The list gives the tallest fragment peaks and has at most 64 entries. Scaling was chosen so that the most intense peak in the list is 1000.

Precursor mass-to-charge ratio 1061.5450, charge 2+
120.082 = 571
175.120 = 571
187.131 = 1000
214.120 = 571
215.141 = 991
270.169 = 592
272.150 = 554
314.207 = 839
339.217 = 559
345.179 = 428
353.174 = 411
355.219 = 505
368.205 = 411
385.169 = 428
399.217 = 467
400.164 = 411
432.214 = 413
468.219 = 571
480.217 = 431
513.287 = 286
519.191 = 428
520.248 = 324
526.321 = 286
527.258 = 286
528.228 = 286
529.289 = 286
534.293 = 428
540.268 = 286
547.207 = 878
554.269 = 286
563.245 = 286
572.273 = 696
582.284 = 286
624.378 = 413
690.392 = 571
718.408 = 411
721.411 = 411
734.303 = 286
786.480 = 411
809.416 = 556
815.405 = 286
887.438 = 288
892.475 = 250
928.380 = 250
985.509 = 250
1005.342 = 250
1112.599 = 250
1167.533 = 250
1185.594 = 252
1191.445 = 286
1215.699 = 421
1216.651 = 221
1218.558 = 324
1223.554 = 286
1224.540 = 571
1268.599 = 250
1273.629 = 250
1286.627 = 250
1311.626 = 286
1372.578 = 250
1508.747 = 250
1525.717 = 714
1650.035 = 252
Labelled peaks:
175.120,y1
215.141,b2
314.207,b3
690.392,y6
1223.554,y11
1525.717,y14
ID: TLVVALSQSGETMDTLMAVR
ID confidence: 0.90
PTMs: none
Calculated monoisotopic mass: 2121.0810 Da
Error: -2.6 ppm
Bonds covered: 6 of 19
Residues the ladder does not order: T1-L2, V4-L6, S7-S9, G10-D14, T15-V19

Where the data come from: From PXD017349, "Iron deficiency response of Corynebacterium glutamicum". Taxon: Corynebacterium glutamicum ATCC 13032. Proteins were proteolysed with trypsin. The data come from TripleTOF 6600.